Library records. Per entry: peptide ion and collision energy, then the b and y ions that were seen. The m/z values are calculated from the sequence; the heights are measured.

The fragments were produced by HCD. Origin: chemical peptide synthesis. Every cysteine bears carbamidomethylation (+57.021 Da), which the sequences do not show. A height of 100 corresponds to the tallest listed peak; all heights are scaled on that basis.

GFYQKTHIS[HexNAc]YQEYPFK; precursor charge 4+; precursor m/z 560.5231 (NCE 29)
147.113	36	y1
205.097	44	b2
294.181	8	y2
368.160	8	b3
391.234	100	y3
431.714	77	b7(2+)
488.256	37	b8(2+)
554.297	43	y4
683.340	28	y5
725.362	7	b6
811.398	22	y6
862.421	47	b7
974.462	31	y7

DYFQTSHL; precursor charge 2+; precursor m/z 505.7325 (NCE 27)
132.102	6	y1
269.161	15	y2
279.098	46	b2
293.153	1	y5(2+)
356.193	11	y3
366.687	27	y6(2+)
426.166	7	b3
448.219	4	y7(2+)
457.241	38	y4
554.225	2	b4
585.299	38	y5
732.367	100	y6

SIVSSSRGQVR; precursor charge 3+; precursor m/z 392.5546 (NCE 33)
175.119	14	y1
201.123	10	b2
395.220	4	y7(2+)
438.736	32	y8(2+)
459.267	8	y4
488.270	100	y9(2+)
544.812	2	y10(2+)
774.410	2	b8

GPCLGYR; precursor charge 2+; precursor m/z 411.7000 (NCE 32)
155.081	26	b2
175.119	28	y1
315.112	26	b3
338.182	5	y2
383.189	21	y6(2+)
395.204	64	y3
508.288	66	y4
668.318	100	y5

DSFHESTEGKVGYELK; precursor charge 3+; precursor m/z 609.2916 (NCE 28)
147.113	3	y1
260.197	5	y2
447.258	3	y8(2+)
487.194	1	b4
552.303	1	y4
609.324	100	y5
616.236	1	b5
670.341	2	y12(2+)
708.393	4	y6
738.870	4	y13(2+)
783.839	3	b14(2+)
812.404	1	y14(2+)
933.358	2	b8

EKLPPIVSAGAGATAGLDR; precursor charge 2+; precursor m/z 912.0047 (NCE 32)
175.119	4	y1
258.145	5	b2
371.229	13	b3
468.282	2	b4
565.334	2	b5
678.367	4	y15(2+)
726.894	100	y16(2+)
760.395	4	y8
783.436	1	y17(2+)
831.432	2	y9
888.453	8	y10
959.490	5	y11
1046.522	16	y12
1145.591	11	y13
1258.675	3	y14
1355.728	13	y15
1452.781	19	y16
1565.865	2	y17

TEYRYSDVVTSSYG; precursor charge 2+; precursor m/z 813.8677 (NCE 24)
231.098	5	b2
239.103	61	y2
326.135	22	y3
413.167	15	y4
458.196	2	b7(2+)
507.730	17	b8(2+)
514.214	27	y5
550.262	3	b4
557.264	42	b9(2+)
607.788	59	b10(2+)
613.283	10	y6
651.304	4	b11(2+)
694.820	4	b12(2+)
713.325	4	b5
800.357	4	b6
915.384	17	b7
1014.453	59	b8
1113.521	100	b9
1214.569	34	b10
1301.601	23	b11
1388.633	39	b12
1396.638	4	y12

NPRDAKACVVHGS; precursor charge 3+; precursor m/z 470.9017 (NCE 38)
106.050	21	y1
163.071	23	y2
212.103	4	b2
242.119	2	b4(2+)
277.638	2	b5(2+)
300.130	100	y3
329.652	6	y6(2+)
341.685	4	b6(2+)
365.171	1	y7(2+)
368.204	39	b3
377.204	24	b7(2+)
399.199	26	y4
429.219	4	y8(2+)
457.219	19	b8(2+)
464.737	5	y9(2+)
483.231	82	b4
498.267	18	y5
506.753	28	b9(2+)
522.251	4	y10(2+)
554.268	38	b5
556.287	13	b10(2+)
624.817	3	b11(2+)
648.828	2	y12(2+)
658.298	19	y6
682.363	33	b6
729.335	19	y7
753.400	10	b7
913.431	2	b8
1012.499	2	b9
1111.568	2	b10

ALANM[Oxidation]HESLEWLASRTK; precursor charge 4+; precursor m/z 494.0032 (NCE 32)
147.113	2	y1
185.128	21	b2
246.150	1	y4(2+)
248.160	2	y2
281.669	6	y5(2+)
338.211	10	y6(2+)
404.262	2	y3
431.251	10	y7(2+)
486.256	2	y12(3+)
491.294	24	y4
495.772	2	y8(2+)
562.331	100	y5
573.282	5	y14(3+)
595.830	3	y10(2+)
596.961	21	y15(3+)
634.656	3	y16(3+)
660.351	4	y11(2+)
675.415	40	y6
728.881	7	y12(2+)
802.398	2	y13(2+)
859.420	1	y14(2+)
861.494	15	y7
990.537	3	y8
1112.504	4	b10

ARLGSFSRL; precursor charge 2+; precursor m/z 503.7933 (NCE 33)
132.102	8	y1
228.146	31	b2
438.246	46	b8(2+)
485.283	15	b5
609.336	15	y5
632.352	31	b6
666.357	85	y6
719.383	23	b7
779.441	100	y7

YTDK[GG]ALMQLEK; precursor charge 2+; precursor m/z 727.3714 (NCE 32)
147.113	25	y1
265.118	17	b2
276.155	28	y2
380.145	4	b3
389.239	30	y3
517.298	29	y4
533.255	2	b8(2+)
537.802	15	y8(2+)
595.316	14	y9(2+)
622.283	8	b4
645.840	10	y10(2+)
648.339	59	y5
693.320	11	b5
761.423	66	y6
806.404	13	b6
832.460	100	y7
937.445	7	b7
1065.503	7	b8
1074.598	26	y8
1178.587	4	b9
1189.625	38	y9
1290.672	12	y10

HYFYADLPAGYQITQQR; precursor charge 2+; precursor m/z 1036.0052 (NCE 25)
301.130	60	b2
448.198	13	b3
611.261	13	b4
682.298	13	b5
797.325	33	b6
910.409	47	b7
993.511	7	y8
1161.601	100	y10
1274.685	27	y11
1389.712	13	y12
1460.749	13	y13
1623.812	13	y14
1770.881	33	y15

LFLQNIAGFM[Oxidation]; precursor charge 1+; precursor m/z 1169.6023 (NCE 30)
166.053	55	y1
261.160	90	b2
313.122	47	y2
370.143	35	y3
374.244	38	b3
441.180	64	y4
502.302	21	b4
616.345	100	b5
729.429	54	b6